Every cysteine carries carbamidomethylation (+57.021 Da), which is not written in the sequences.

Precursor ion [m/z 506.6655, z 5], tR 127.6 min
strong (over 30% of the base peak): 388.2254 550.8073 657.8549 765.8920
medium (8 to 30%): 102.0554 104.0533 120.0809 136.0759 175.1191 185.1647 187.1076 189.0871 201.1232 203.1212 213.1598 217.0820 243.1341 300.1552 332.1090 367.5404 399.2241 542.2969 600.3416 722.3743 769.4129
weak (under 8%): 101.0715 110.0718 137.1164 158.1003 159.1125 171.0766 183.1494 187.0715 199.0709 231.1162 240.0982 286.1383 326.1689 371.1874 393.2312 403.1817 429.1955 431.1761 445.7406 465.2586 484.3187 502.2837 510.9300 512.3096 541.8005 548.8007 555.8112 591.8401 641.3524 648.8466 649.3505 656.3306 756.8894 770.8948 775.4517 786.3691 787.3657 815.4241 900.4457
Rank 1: IVGELEQMVSEDVPLDHRVHAR
Chance of being right: 99%
Modified residues: none | Molecular formula: C108H177N33O35S | Intensity explained: 85% | Protein: Vigilin (HDLBP, Q00341) | Protein positions: 1120-1141 | Residues whose order the peaks leave open: I1-V2, G3-E4, H17-A21
Assignments:
- 101.0715: imm. Q
- 102.0554: imm. E
- 104.0533: imm. M
- 110.0718: imm. H
- 159.1125: internal-VS-CO
- 175.1191: y1
- 185.1647: a2
- 187.0715: internal-GE
- 187.1076: internal-VS
- 189.0871: internal-SE-CO
- 199.0709: internal-SE-H2O
- 203.1212: internal-MV-CO
- 213.1598: b2
- 217.0820: internal-SE
- 231.1162: internal-MV
- 243.1341: internal-EL
- 286.1383: internal-VGE
- 300.1552: internal-GEL
- 326.1689: internal-PLD
- 332.1090: internal-SED
- 367.5404: y9+++
- 388.2254: y6++
- 399.2241: b4
- 429.1955: internal-GELE
- 431.1761: internal-VSED
- 445.7406: y7++
- 465.2586: y4-NH3
- 502.2837: y8++
- 510.9300: y13+++
- 512.3096: b5
- 541.8005: y9-H2O++
- 542.2969: y9-NH3++
- 550.8073: y9++
- 600.3416: y10++
- 641.3524: b6
- 648.8466: y11-H2O++
- 649.3505: y11-H2O++ M+1
- 657.8549: y11++
- 722.3743: y12++
- 756.8894: y13-H2O++
- 765.8920: y13++
- 769.4129: b7
- 815.4241: y14++
- 900.4457: b8

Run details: Species of origin: Homo sapiens. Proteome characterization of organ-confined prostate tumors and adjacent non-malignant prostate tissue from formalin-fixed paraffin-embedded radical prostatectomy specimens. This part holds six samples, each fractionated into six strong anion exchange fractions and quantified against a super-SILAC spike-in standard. The sample: material: prostate tissue, FFPE radical prostatectomy; extract: whole cell protein extract, FASP digest; method: super-SILAC spike-in, SAX fractionation, Q Exactive. The proteins had been digested by trypsin. Fragmentation | HCD.